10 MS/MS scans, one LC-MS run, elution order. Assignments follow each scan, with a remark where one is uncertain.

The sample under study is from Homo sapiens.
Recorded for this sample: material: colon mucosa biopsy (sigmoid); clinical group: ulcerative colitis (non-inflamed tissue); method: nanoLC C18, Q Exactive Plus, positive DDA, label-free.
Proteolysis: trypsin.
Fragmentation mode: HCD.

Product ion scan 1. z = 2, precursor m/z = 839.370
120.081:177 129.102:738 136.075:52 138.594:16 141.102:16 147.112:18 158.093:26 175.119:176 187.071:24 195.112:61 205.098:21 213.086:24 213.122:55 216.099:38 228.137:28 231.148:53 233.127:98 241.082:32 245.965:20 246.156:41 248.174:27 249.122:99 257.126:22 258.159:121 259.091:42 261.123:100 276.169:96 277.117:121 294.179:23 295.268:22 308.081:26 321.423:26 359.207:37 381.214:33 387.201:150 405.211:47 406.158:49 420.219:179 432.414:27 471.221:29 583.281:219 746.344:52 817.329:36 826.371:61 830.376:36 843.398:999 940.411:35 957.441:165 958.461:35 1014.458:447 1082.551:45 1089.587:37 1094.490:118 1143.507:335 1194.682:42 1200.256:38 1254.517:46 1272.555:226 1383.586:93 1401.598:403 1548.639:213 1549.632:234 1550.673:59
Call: KFEEEGNPYYSSAR as its M+1 isotope
Chance of being right: 90%
Peak labels: 175.12 y1; 246.16 y2; 420.22 y4; 583.28 y5; 746.34 y6; 843.40 y7; 957.44 y8; 1014.46 y9; 1143.51 y10; 1272.56 y11; 1401.60 y12; 1548.64 y13; 276.17 b2; 405.21 b3; 1094.49 b9; 158.09 y1-NH3; 826.37 y7-NH3; 940.41 y8-NH3; 1254.52 y11-H2O; 1383.59 y12-H2O; 258.16 b2-H2O; 387.20 b3-H2O; 817.33 b7-NH3; 248.17 a2; 830.38 prec-NH3++; 187.07 EG internal; 233.13 PY-CO internal; 241.08 EE-H2O internal; 249.12 FE-CO internal; 259.09 EE internal; 261.12 PY internal; 277.12 FE internal; 406.16 FEE internal; 120.08 immonium F; 136.08 immonium Y; 1549.63 y13 isotope

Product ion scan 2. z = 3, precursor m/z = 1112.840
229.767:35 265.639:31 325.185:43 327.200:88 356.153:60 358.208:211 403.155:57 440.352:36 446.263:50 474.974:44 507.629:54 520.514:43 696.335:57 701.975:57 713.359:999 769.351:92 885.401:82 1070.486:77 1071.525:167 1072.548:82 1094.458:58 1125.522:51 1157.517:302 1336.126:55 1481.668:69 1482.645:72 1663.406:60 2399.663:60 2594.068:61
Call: LNVFKNDQDTWDYTNPNLSGQGDPGSNPNK as its M+1 isotope
Chance of being right: 20%
Also possible: LNVFKNDQDTWDYTN(+0.98)PNLSGQGDPGSNPNK (confidence 10%); LNVFKN(+0.98)DQDTWDYTNPNLSGQGDPGSNPNK (confidence 10%); LNVFKNDQDTWDYTNPN(+0.98)LSGQGDPGSNPNK (confidence 10%)
Peak labels for the leading candidate: 358.21 y3; 713.36 y7; 885.40 y9; 1070.49 y11; 1157.52 y12; 327.20 b3; 696.34 y7-NH3; 325.19 PNL internal; 356.15 PGSN internal

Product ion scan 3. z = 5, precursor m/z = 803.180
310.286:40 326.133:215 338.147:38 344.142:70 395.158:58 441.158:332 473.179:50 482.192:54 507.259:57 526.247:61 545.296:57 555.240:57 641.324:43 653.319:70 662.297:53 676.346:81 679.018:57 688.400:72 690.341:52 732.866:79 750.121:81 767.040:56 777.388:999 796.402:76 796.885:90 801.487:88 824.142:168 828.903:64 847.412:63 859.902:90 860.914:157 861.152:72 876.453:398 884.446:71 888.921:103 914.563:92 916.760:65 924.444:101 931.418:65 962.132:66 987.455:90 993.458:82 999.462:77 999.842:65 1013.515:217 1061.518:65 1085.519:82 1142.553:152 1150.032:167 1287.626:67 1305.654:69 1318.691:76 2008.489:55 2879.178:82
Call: EVDDLEQWIAEREVVAGSHELGQDYEHVTMLQER as its M+1 isotope
Chance of being right: 85%
Peak labels: 545.30 y4; 676.35 y5; 777.39 y6; 876.45 y7; 1013.52 y8; 507.26 y8++; 1142.55 y9; 653.32 y10++; 859.90 y14++; 924.44 y15++; 662.30 y16+++; 1150.03 y20++; 767.04 y20+++; 1061.52 y27+++; 344.14 b3; 1287.63 y10-H2O; 326.13 b3-H2O; 441.16 b4-H2O

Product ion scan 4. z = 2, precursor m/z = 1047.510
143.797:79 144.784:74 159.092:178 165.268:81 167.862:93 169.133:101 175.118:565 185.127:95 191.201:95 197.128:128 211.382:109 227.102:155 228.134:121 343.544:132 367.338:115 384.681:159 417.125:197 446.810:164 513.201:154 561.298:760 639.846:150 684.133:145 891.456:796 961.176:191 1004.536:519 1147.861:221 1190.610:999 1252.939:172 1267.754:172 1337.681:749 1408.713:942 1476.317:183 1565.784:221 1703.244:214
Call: N(+0.98)GEDLGVAFWISKDSLADR
Chance of being right: 90%
Peak labels: 175.12 y1; 561.30 y5; 891.46 y8; 1004.54 y9; 1190.61 y10; 1337.68 y11; 1408.71 y12; 417.13 b4; 185.13 LA internal; 228.13 GVA internal; 159.09 immonium W

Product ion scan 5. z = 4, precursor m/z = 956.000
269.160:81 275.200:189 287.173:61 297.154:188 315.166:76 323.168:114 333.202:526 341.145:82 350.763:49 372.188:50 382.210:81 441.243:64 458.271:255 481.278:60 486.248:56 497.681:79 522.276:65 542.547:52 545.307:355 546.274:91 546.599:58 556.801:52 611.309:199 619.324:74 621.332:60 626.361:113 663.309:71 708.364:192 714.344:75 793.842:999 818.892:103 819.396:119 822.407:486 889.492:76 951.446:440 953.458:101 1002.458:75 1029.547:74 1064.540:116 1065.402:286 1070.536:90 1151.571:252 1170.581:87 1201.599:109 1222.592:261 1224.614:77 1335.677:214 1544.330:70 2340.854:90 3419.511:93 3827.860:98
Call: ATAAPAGAPPQPQDLEFTKLPN(+0.98)GLVIASLENYSPVSR
Chance of being right: 45%
Also possible: ATAAPAGAPPQPQDLEFTKLPNGLVIASLENYSPVSR as its M+1 isotope (confidence 40%)
Peak labels for the leading candidate: 458.27 y4; 545.31 y5; 822.41 y7; 951.45 y8; 1064.54 y9; 1151.57 y10; 1222.59 y11; 1335.68 y12; 1029.55 y19++; 315.17 b4; 611.31 b8; 708.36 b9; 441.24 y4-NH3; 297.15 b4-H2O; 522.28 b7-H2O; 287.17 a4; 323.17 PPQ internal; 341.15 PQD internal; 663.31 PPQPQD internal

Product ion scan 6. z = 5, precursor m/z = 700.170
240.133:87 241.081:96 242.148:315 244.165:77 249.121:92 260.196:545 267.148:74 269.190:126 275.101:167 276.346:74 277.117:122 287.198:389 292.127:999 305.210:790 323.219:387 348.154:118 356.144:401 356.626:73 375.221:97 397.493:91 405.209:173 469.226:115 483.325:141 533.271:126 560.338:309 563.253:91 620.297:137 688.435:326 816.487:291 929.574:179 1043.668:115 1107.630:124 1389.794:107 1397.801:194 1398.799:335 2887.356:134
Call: YQLQSQENFEAFMKAIGLPEELIQKGKDIK as its M+1 isotope
Chance of being right: 90%
Peak labels: 260.20 y2; 375.22 y3; 560.34 y5; 688.44 y6; 816.49 y7; 929.57 y8; 1397.80 y12; 292.13 b2; 405.21 b3; 533.27 b4; 620.30 b5; 275.10 b2-NH3; 242.15 QL internal; 249.12 FE-CO internal; 277.12 FE internal; 348.15 FEA internal; 356.14 PEE internal; 469.23 LPEE internal; 483.33 LIQK internal; 1398.80 y12 isotope

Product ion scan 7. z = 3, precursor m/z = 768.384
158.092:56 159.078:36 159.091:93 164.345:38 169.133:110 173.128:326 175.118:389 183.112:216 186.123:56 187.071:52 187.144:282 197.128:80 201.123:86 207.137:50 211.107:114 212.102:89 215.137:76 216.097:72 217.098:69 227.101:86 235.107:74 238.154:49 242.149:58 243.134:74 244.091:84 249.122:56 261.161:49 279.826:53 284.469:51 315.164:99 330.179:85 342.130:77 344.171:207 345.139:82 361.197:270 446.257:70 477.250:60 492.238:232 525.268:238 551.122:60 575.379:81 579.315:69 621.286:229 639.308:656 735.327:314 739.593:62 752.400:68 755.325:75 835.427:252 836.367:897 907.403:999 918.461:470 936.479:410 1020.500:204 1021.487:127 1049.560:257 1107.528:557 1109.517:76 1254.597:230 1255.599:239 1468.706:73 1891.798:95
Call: (-17.03)-QVEGKNPVTIFSLATNEMWR
Chance of being right: 99%
Peak labels: 175.12 y1; 361.20 y2; 492.24 y3; 621.29 y4; 735.33 y5; 836.37 y6; 907.40 y7; 1020.50 y8; 1107.53 y9; 1254.60 y10; 1468.71 y12; 211.11 b2; 525.27 b5; 639.31 b6; 835.43 b8; 936.48 b9; 1049.56 b10; 158.09 y1-NH3; 344.17 y2-NH3; 918.46 b9-H2O; 183.11 a2; 169.13 PV-CO internal; 173.13 VT-CO internal; 186.12 GK internal; 187.07 EG internal; 187.14 TI-CO internal; 197.13 PV internal; 201.12 VT internal; 212.10 NP internal; 215.14 TI internal; 216.10 TN internal; 217.10 FS-H2O internal; 235.11 FS internal; 244.09 NE internal; 261.16 IF internal; 315.16 EGK internal; 345.14 TNE internal; 159.09 immonium W; 1255.60 y10 isotope

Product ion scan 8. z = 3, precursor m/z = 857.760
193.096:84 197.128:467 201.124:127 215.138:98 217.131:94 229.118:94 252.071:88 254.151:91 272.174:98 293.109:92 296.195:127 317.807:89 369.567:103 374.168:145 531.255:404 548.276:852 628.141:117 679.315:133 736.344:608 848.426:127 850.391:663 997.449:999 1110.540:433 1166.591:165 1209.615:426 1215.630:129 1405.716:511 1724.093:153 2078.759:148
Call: GYYEQTGVGPLPVVLFNGMPFER as its M+1 isotope
Chance of being right: 85%
Peak labels: 548.28 y4; 679.32 y5; 736.34 y6; 850.39 y7; 997.45 y8; 1110.54 y9; 1209.62 y10; 1405.72 y12; 531.26 y4-NH3; 1166.59 y21-H2O++; 193.10 a2; 197.13 PV internal; 254.15 VGP internal; 296.20 PVV internal; 374.17 PFE internal

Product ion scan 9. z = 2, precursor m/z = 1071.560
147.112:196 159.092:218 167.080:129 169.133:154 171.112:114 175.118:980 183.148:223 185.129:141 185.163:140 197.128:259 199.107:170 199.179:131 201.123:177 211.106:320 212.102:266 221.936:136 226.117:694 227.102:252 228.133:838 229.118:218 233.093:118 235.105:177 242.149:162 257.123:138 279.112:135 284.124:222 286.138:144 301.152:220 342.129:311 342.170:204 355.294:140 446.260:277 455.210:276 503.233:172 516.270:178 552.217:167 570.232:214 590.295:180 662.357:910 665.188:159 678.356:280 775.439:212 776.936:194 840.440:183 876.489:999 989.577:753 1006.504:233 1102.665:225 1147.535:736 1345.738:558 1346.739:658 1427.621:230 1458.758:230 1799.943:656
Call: NLNPEDIDQLITISGMVIR as its M+1 isotope
Chance of being right: 55%
Also possible: NLN(+0.98)PEDIDQLITISGMVIR (confidence 30%)
Peak labels for the leading candidate: 175.12 y1; 662.36 y6; 775.44 y7; 876.49 y8; 989.58 y9; 1102.67 y10; 1345.74 y12; 1799.94 y16; 228.13 b2; 342.17 b3; 211.11 b2-NH3; 342.13 PED internal; 455.21 PEDI internal; 570.23 PEDID internal; 1346.74 y12 isotope

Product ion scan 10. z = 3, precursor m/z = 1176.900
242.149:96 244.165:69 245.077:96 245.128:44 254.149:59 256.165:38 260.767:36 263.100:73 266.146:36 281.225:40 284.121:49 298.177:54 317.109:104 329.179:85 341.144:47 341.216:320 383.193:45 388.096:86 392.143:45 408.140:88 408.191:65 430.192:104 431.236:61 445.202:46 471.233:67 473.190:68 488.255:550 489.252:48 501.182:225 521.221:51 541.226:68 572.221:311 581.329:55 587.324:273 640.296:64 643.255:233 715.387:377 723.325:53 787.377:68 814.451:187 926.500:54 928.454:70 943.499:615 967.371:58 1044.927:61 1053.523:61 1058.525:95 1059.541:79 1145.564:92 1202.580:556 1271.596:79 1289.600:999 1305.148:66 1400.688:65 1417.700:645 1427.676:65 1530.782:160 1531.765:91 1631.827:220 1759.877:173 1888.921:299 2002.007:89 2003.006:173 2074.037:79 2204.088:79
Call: VQLSNDFDEYIMAIEQTIKSGSDEVQVGQQR as its M+1 isotope
Chance of being right: 80%
Also possible: VQLSN(+0.98)DFDEYIMAIEQTIKSGSDEVQVGQQR (confidence 10%)
Peak labels for the leading candidate: 431.24 y3; 488.26 y4; 587.32 y5; 715.39 y6; 814.45 y7; 943.50 y8; 1058.53 y9; 1145.56 y10; 1202.58 y11; 1289.60 y12; 1417.70 y13; 1530.78 y14; 1631.83 y15; 1759.88 y16; 1888.92 y17; 2002.01 y18; 2204.09 y20; 1305.15 y23++; 341.22 b3; 471.23 y4-NH3; 1271.60 y12-H2O; 1400.69 y13-NH3; 1427.68 y25-NH3++; 640.30 b6-NH3; 242.15 QL internal; 245.08 DE internal; 263.10 DF internal; 317.11 SND internal; 329.18 QLS internal; 392.14 FDE internal; 408.14 DEY internal; 408.19 YIM internal; 430.19 LSND internal; 521.22 DEYI internal; 2003.01 y18 isotope